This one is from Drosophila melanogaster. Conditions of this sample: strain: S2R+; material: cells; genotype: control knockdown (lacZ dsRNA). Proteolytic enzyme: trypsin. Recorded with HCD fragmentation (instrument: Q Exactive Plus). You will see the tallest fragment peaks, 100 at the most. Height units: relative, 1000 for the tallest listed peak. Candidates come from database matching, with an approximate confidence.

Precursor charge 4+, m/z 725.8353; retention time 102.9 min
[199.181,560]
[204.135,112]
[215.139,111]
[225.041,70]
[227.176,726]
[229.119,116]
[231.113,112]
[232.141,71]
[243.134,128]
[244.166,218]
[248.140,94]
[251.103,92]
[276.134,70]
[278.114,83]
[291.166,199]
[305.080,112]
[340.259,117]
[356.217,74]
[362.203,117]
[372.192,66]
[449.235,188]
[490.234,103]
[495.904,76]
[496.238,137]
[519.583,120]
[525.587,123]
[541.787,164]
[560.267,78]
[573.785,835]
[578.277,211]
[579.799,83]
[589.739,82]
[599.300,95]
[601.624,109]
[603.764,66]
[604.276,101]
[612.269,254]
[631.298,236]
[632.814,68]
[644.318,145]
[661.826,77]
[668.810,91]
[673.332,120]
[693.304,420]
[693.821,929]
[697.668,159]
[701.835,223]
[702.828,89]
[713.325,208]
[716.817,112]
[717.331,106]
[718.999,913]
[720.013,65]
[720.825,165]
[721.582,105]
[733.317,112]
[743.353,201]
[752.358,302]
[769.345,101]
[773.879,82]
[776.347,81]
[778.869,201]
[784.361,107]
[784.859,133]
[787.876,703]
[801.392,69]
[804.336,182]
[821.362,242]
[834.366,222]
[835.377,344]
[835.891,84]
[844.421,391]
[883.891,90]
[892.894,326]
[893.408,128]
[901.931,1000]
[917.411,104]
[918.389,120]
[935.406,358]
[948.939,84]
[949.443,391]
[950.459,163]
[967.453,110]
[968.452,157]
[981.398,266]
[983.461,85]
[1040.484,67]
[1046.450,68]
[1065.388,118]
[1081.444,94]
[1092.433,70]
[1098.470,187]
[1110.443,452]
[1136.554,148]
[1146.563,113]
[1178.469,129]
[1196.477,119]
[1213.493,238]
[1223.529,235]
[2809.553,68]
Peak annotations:
ion	m/z
y2 +GK	204.135
y3 +S	291.166
y4 +A	362.203
y5 +S	449.235
y6 +E	578.277
y7 +D	693.304
y8 +Q	821.362
y9 +N	935.406
y10 +Y	1098.470
y11 +D	1213.493
b5	644.318
b6^2+ +V	372.192
b10^2+	579.799
b12^2+ +ED	701.835
b13^2+ +T	752.358
b14^2+ +A	787.876
b14^3+	525.587
b16^2+ +LD	901.931
b16^3+	601.624
b17^2+ +Y	983.461
b18^2+ +N	1040.484
y6-H2O	560.267
y8-NH3	804.336
y10-NH3	1081.444
y11-NH3	1196.477
b13-H2O^2+	743.353
b14-H2O^2+	778.869
p-NH3^4+	721.582
Matches:
* PDRFQVTKADEDTALDYNQDESASGK - near certain
Modified residues: none | Monoisotopic mass: 2899.3108 Da | Error: +0.4 ppm | Cleavages seen: 16 of 25 | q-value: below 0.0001 | Organism: Drosophila melanogaster | Order taken from the database: P1-Q5, T7-D10, E11-D12, G25-K26